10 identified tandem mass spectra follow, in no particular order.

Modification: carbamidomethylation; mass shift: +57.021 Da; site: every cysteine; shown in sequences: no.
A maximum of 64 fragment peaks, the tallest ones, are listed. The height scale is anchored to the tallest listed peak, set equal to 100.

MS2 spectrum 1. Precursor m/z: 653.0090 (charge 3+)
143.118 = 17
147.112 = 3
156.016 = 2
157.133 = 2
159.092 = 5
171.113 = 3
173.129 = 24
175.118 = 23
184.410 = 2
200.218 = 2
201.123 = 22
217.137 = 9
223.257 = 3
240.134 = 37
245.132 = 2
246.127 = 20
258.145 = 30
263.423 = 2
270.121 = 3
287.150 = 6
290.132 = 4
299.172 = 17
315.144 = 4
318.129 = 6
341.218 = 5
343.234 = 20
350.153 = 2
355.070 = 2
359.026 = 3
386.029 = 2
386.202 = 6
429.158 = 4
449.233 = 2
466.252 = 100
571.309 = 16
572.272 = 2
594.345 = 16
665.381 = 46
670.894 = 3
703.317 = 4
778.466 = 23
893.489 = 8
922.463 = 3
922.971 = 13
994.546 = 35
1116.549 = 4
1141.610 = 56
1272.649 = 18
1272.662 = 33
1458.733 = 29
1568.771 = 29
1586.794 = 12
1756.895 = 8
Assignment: ISGLQWMFTDIAKPGHR
ID confidence: confident, 99%
Competing matches: -
Share of listed intensity explained: 80% | Protein: Putative CPISPR-associated protein (NVIE_017360, A0A060HKK0) | Position in protein: 281-297 | Measured neutral mass: 1956.005 Da
Explained peaks: 175.118 is y_1; 466.252 is y_4; 594.345 is y_5; 665.381 is y_6; 778.466 is y_7; 893.489 is y_8; 994.546 is y_9; 1141.610 is y_10; 571.309 is y_10++; 1272.649 is y_11; 1458.733 is y_12; 1586.794 is y_13; 1756.895 is y_15; 922.463 is y_16++; 201.123 is b_2; 258.145 is b_3; 1568.771 is y_13-H2O; 240.134 is b_3-H2O; 173.129 is a_2; 143.118 is internal GL-CO; 171.113 is internal GL; 287.150 is internal QW-CO; 290.132 is internal WM-CO; 299.172 is internal GLQ; 315.144 is internal QW; 318.129 is internal WM; 386.202 is internal SGLQ; 159.092 is immonium W

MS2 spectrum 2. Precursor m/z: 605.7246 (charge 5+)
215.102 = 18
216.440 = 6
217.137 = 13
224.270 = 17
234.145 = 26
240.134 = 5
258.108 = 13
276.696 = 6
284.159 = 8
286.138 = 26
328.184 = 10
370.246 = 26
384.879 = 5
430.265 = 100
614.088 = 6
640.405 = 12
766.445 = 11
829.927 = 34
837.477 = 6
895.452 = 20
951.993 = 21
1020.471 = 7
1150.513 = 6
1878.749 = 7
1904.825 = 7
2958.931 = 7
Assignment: LKQPLDAAADVIMPDRGHLDNNPIPVSK
ID confidence: fairly confident, 90%
Competing matches: -
Share of listed intensity explained: 78% | Protein: Putative iron-containing alcohol dehydrogenase (NVIE_027580, A0A060HPH1) | Position in protein: 272-299 | Measured neutral mass: 3023.587 Da
Explained peaks: 234.145 is y_2; 430.265 is y_4; 640.405 is y_6; 829.927 is y_15++; 895.452 is y_16++; 951.993 is y_17++; 370.246 is b_3; 766.445 is b_7; 837.477 is b_8; 215.102 is internal DV; 258.108 is internal DAA; 284.159 is internal PVS; 286.138 is internal ADV; 328.184 is internal DVI

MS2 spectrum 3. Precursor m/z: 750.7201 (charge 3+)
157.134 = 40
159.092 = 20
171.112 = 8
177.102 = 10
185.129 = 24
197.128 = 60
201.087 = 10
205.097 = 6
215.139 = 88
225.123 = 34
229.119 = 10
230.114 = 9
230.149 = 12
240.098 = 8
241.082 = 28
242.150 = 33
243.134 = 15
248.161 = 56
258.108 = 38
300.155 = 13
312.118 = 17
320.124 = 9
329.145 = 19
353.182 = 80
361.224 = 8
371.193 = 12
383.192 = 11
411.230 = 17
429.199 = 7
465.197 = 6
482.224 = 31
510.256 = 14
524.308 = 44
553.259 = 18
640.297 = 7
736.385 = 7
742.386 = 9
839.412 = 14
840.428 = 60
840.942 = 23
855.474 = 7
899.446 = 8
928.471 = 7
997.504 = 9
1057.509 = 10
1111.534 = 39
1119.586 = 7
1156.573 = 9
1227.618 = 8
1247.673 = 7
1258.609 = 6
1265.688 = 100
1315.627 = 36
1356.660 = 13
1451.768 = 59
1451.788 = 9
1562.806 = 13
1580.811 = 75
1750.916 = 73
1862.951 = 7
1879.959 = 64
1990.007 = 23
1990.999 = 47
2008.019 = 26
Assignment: ELQEAVEWPLRYPDLYTK
ID confidence: confident, 99%
Competing matches: -
Share of listed intensity explained: 67% | Protein: AAA family ATPase, CDC48 subfamily protein (cdc48-6, A0A060HU21) | Position in protein: 461-478 | Measured neutral mass: 2249.138 Da
Explained peaks: 248.161 is y_2; 524.308 is y_4; 736.385 is y_6; 899.446 is y_7; 1265.688 is y_10; 1451.768 is y_11; 1580.811 is y_12; 1750.916 is y_14; 1879.959 is y_15; 2008.019 is y_16; 243.134 is b_2; 371.193 is b_3; 230.149 is y_2-H2O; 1247.673 is y_10-H2O; 1562.806 is y_12-H2O; 1990.007 is y_16-H2O; 1990.999 is y_16-NH3; 225.123 is b_2-H2O; 353.182 is b_3-H2O; 482.224 is b_4-H2O; 553.259 is b_5-H2O; 215.139 is a_2; 171.112 is internal AV; 201.087 is internal EA; 229.119 is internal VE; 230.114 is internal QE-CO; 240.098 is internal QE-H2O; 242.150 is internal LQ; 258.108 is internal QE; 300.155 is internal EAV; 329.145 is internal QEA; 429.199 is internal EAVE; 742.386 is internal PLRYPD; 159.092 is immonium W

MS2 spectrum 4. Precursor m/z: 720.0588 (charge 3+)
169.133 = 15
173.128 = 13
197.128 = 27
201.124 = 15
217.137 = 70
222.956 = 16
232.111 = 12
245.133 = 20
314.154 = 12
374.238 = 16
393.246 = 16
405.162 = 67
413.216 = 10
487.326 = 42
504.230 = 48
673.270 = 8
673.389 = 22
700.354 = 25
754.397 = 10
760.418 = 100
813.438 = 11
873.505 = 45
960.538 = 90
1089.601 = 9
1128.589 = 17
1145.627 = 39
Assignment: MICVPVLTVGQSLSADLGAVK
ID confidence: confident, 99%
Competing matches: -
Share of listed intensity explained: 88% | Protein: UDP-N-acetyl-D-mannosamine dehydrogenase (NVIE_027330, A0A060HPE7) | Position in protein: 102-122 | Measured neutral mass: 2157.155 Da
Explained peaks: 374.238 is y_4; 487.326 is y_5; 673.389 is y_7; 760.418 is y_8; 873.505 is y_9; 960.538 is y_10; 1145.627 is y_12; 245.133 is b_2; 405.162 is b_3; 504.230 is b_4; 700.354 is b_6; 813.438 is b_7; 1128.589 is y_12-NH3; 217.137 is a_2; 169.133 is internal VP-CO; 173.128 is internal TV-CO; 197.128 is internal VP; 201.124 is internal TV

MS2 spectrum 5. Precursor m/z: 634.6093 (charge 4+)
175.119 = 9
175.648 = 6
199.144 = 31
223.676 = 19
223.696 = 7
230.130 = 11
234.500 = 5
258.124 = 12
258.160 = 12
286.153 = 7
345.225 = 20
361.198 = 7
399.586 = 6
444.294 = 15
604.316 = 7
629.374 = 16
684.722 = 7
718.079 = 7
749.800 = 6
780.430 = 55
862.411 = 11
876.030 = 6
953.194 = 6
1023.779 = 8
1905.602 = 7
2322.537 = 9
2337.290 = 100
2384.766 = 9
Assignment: VVWVGLDREGAARLEALAGQVVAR
ID confidence: fairly confident, 90%
Competing matches: -
Share of listed intensity explained: 52% | Protein: RNA 2',3'-cyclic phosphodiesterase (NVIE_2576, A0A060HTK6) | Position in protein: 88-111 | Measured neutral mass: 2534.408 Da
Explained peaks: 175.119 is y_1; 345.225 is y_3; 444.294 is y_4; 629.374 is y_6; 684.722 is y_20+++; 2337.290 is y_22; 199.144 is b_2; 258.160 is internal VW-CO; 286.153 is internal VW

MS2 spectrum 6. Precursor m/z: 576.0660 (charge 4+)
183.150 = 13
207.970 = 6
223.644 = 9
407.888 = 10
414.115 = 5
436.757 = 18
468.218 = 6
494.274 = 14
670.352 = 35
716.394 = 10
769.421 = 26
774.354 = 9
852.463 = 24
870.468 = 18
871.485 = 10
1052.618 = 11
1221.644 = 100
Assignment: IGRIDDVTPIPHDTTRKPGGR
ID confidence: fairly confident, 90%
Competing matches: -
Share of listed intensity explained: 79% | Protein: Small ribosomal subunit protein uS11 (rps11p, A0A060HQE8) | Position in protein: 110-130 | Measured neutral mass: 2300.235 Da
Explained peaks: 436.757 is y_8++; 494.274 is y_9++; 1221.644 is y_11; 407.888 is y_11+++; 716.394 is y_13++; 670.352 is b_6; 769.421 is b_7; 870.468 is b_8; 852.463 is b_8-H2O

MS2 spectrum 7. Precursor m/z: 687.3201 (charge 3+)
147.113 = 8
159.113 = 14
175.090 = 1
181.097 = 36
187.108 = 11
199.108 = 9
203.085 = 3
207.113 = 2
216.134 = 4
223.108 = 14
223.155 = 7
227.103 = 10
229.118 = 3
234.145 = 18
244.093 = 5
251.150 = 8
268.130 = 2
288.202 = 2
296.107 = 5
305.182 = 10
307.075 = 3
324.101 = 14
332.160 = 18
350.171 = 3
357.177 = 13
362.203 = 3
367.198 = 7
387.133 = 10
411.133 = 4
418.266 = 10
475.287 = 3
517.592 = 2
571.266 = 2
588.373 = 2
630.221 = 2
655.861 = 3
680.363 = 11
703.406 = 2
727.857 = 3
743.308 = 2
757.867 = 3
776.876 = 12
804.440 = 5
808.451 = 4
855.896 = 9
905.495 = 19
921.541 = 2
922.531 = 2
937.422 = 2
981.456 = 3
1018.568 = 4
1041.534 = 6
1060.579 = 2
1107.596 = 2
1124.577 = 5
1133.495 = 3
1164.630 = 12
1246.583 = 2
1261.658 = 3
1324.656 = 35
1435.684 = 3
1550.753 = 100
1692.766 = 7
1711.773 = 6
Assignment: VSYCPECGGELKFDLASK
ID confidence: confident, 99%
Competing matches: -
Share of listed intensity explained: 66% | Protein: TFIIB-type domain-containing protein (NVIE_012790, A0A060HFY1) | Position in protein: 2-19 | Measured neutral mass: 2058.938 Da
Explained peaks: 147.113 is y_1; 234.145 is y_2; 305.182 is y_3; 418.266 is y_4; 680.363 is y_6; 808.451 is y_7; 921.541 is y_8; 1107.596 is y_10; 1164.630 is y_11; 1324.656 is y_12; 1550.753 is y_14; 855.896 is y_15++; 937.422 is y_16++; 187.108 is b_2; 350.171 is b_3; 216.134 is y_2-H2O; 1435.684 is y_13-H2O; 1692.766 is y_15-H2O; 332.160 is b_3-H2O; 159.113 is a_2; 199.108 is internal PE-CO; 227.103 is internal PE; 229.118 is internal DL; 244.093 is internal GGE; 296.107 is internal YC-CO; 324.101 is internal YC; 357.177 is internal GGEL; 387.133 is internal CPE; 411.133 is internal SYC; 630.221 is internal PECGGE

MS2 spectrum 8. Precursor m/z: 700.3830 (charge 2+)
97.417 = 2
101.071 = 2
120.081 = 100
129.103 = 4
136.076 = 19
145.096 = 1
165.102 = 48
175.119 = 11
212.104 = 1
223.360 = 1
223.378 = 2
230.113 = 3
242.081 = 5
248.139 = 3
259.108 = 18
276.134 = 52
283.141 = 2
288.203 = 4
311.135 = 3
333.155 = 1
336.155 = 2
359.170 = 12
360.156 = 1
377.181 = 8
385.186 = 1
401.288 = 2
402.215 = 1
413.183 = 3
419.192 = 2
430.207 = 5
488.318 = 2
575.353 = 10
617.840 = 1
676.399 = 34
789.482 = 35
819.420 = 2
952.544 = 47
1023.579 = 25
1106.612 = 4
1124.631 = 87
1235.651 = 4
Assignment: FQTAYLTSSLIR
ID confidence: confident, 99%
Competing matches: -
Share of listed intensity explained: 86% | Protein: Putative anaerobic ribonucleoside-triphosphate reductase (NVIE_020280, A0A060HM85) | Position in protein: 169-180 | Measured neutral mass: 1398.751 Da
Explained peaks: 175.119 is y_1; 288.203 is y_2; 401.288 is y_3; 488.318 is y_4; 575.353 is y_5; 676.399 is y_6; 789.482 is y_7; 952.544 is y_8; 1023.579 is y_9; 1124.631 is y_10; 276.134 is b_2; 377.181 is b_3; 1106.612 is y_10-H2O; 1235.651 is y_11-NH3; 617.840 is y_11-H2O++; 259.108 is b_2-NH3; 359.170 is b_3-H2O; 360.156 is b_3-NH3; 430.207 is b_4-H2O; 248.139 is a_2; 212.104 is internal QT-H2O; 230.113 is internal QT; 336.155 is internal TAY; 101.071 is immonium Q; 120.081 is immonium F; 136.076 is immonium Y

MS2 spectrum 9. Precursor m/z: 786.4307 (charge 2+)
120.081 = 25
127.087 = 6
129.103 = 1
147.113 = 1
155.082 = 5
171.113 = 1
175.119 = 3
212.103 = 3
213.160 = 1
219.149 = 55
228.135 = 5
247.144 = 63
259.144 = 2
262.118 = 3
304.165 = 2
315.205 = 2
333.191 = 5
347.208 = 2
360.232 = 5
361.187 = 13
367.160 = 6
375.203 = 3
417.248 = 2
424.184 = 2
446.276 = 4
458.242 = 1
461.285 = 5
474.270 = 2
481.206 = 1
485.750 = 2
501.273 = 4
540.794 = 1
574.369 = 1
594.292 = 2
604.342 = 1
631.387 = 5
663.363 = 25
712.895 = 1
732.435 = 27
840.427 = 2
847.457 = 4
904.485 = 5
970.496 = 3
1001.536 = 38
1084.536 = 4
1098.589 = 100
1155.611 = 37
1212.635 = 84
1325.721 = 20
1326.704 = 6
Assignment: FVIGGPPGDTGLTGRK
ID confidence: confident, 99%
Competing matches: -
Share of listed intensity explained: 91% | Protein: Methionine adenosyltransferase (metK, A0A060HM19) | Position in protein: 231-246 | Measured neutral mass: 1570.847 Da
Explained peaks: 147.113 is y_1; 461.285 is y_4; 574.369 is y_5; 631.387 is y_6; 732.435 is y_7; 847.457 is y_8; 904.485 is y_9; 1001.536 is y_10; 501.273 is y_10++; 1098.589 is y_11; 1155.611 is y_12; 1325.721 is y_14; 663.363 is y_14++; 712.895 is y_15++; 247.144 is b_2; 360.232 is b_3; 417.248 is b_4; 474.270 is b_5; 840.427 is b_9; 1212.635 is b_13; 129.103 is y_1-H2O; 540.794 is y_11-H2O++; 219.149 is a_2; 446.276 is a_5; 127.087 is internal GP-CO; 155.082 is internal GP; 171.113 is internal IG; 212.103 is internal GGP; 213.160 is internal VI; 228.135 is internal IGG; 367.160 is internal PPGD; 120.081 is immonium F

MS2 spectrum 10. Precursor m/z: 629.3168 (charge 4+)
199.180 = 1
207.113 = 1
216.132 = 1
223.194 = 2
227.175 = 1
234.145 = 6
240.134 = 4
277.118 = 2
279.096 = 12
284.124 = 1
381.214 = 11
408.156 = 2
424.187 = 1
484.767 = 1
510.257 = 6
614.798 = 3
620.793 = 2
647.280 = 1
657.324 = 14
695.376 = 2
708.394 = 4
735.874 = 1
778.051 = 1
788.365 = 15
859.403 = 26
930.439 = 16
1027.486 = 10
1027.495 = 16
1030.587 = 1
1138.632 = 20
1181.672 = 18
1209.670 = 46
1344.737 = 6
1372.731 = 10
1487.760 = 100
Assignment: RLRPTQSELGAYDPAAMFEFSK
ID confidence: confident, 99%
Competing matches: -
Share of listed intensity explained: 92% | Protein: Glutamyl-tRNA(Gln) amidotransferase subunit E (gatE, A0A060HG15) | Position in protein: 56-77 | Measured neutral mass: 2513.238 Da
Explained peaks: 234.145 is y_2; 381.214 is y_3; 510.257 is y_4; 657.324 is y_5; 788.365 is y_6; 859.403 is y_7; 930.439 is y_8; 1027.495 is y_9; 484.767 is b_8++; 1138.632 is b_10; 1209.670 is b_11; 1372.731 is b_12; 1487.760 is b_13; 216.132 is y_2-H2O; 735.874 is b_13-NH3++; 1181.672 is a_11; 1344.737 is a_12; 240.134 is internal PAA; 277.118 is internal FE; 279.096 is internal YD; 284.124 is internal DPA; 408.156 is internal MFE; 424.187 is internal FEF

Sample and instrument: Taxon: Nitrososphaera viennensis EN76. Biomass filtered, bead-beating lysis, TRIzol protein extraction, methanol/acetone wash, in-solution Lys-C/trypsin digestion, desalting; 0.5 µg peptides on EASY-Spray C18, label-free DDA HCD on Q Exactive Plus. The peptides come from proteins digested with trypsin. What were the spectra measured on? Q Exactive Plus. Where isotope peaks gave a fragment's charge, it was converted to its singly charged m/z.